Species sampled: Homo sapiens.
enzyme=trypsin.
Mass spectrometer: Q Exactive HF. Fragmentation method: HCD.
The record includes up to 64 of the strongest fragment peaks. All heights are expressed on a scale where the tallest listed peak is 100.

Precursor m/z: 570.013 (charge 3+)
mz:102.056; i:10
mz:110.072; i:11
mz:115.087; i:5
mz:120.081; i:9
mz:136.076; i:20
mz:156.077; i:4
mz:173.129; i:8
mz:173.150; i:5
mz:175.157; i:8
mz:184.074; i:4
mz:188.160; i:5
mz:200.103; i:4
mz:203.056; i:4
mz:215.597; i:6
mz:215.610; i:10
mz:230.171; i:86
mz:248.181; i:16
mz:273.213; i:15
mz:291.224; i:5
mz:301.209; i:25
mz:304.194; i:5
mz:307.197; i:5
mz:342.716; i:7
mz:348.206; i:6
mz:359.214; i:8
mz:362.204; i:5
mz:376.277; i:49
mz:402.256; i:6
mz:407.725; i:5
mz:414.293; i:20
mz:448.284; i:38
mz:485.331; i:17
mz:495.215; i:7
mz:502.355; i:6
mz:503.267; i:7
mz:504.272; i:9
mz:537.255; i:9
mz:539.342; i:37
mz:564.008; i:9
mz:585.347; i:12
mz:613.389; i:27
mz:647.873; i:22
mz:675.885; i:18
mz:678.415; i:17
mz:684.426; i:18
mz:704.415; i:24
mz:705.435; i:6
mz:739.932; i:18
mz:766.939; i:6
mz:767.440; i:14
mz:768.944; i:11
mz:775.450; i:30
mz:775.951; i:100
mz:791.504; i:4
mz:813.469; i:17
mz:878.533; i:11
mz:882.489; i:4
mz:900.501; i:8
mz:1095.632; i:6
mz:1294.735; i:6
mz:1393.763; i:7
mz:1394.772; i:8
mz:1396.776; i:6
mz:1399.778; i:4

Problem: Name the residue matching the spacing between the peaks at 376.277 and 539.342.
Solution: With a residue mass of 163.063, tyrosine (Y) matches the gap of 163.065.

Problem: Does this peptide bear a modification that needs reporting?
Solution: Yes. Mods: a TMT 6/10/11-plex tag on the N-terminus and a TMT 6/10/11-plex tag on K11.

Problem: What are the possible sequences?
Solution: [TMT6plex]-AIAQAESLRYK[TMT6plex] (0.99)

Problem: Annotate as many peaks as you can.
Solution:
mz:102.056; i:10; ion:imm. E
mz:110.072; i:11; ion:?
mz:115.087; i:5; ion:?
mz:120.081; i:9; ion:?
mz:136.076; i:20; ion:imm. Y
mz:156.077; i:4; ion:?
mz:173.129; i:8; ion:?
mz:173.150; i:5; ion:?
mz:175.157; i:8; ion:?
mz:184.074; i:4; ion:?
mz:188.160; i:5; ion:?
mz:200.103; i:4; ion:int. AQ
mz:203.056; i:4; ion:?
mz:215.597; i:6; ion:?
mz:215.610; i:10; ion:?
mz:230.171; i:86; ion:cleaved tag
mz:248.181; i:16; ion:?
mz:273.213; i:15; ion:a1
mz:291.224; i:5; ion:?
mz:301.209; i:25; ion:b1
mz:304.194; i:5; ion:?
mz:307.197; i:5; ion:?
mz:342.716; i:7; ion:?
mz:348.206; i:6; ion:?
mz:359.214; i:8; ion:?
mz:362.204; i:5; ion:?
mz:376.277; i:49; ion:y1
mz:402.256; i:6; ion:?
mz:407.725; i:5; ion:?
mz:414.293; i:20; ion:b2
mz:448.284; i:38; ion:y5++
mz:485.331; i:17; ion:b3
mz:495.215; i:7; ion:?
mz:502.355; i:6; ion:?
mz:503.267; i:7; ion:?
mz:504.272; i:9; ion:?
mz:537.255; i:9; ion:?
mz:539.342; i:37; ion:y2
mz:564.008; i:9; ion:p-H2O+++
mz:585.347; i:12; ion:b9++
mz:613.389; i:27; ion:b4
mz:647.873; i:22; ion:y9++
mz:675.885; i:18; ion:?
mz:678.415; i:17; ion:y3-NH3
mz:684.426; i:18; ion:b5
mz:704.415; i:24; ion:y10++
mz:705.435; i:6; ion:?
mz:739.932; i:18; ion:?
mz:766.939; i:6; ion:?
mz:767.440; i:14; ion:?
mz:768.944; i:11; ion:?
mz:775.450; i:30; ion:?
mz:775.951; i:100; ion:?
mz:791.504; i:4; ion:y4-NH3
mz:813.469; i:17; ion:b6
mz:878.533; i:11; ion:y5-NH3
mz:882.489; i:4; ion:b7-H2O
mz:900.501; i:8; ion:b7
mz:1095.632; i:6; ion:y7
mz:1294.735; i:6; ion:y9
mz:1393.763; i:7; ion:?
mz:1394.772; i:8; ion:?
mz:1396.776; i:6; ion:?
mz:1399.778; i:4; ion:?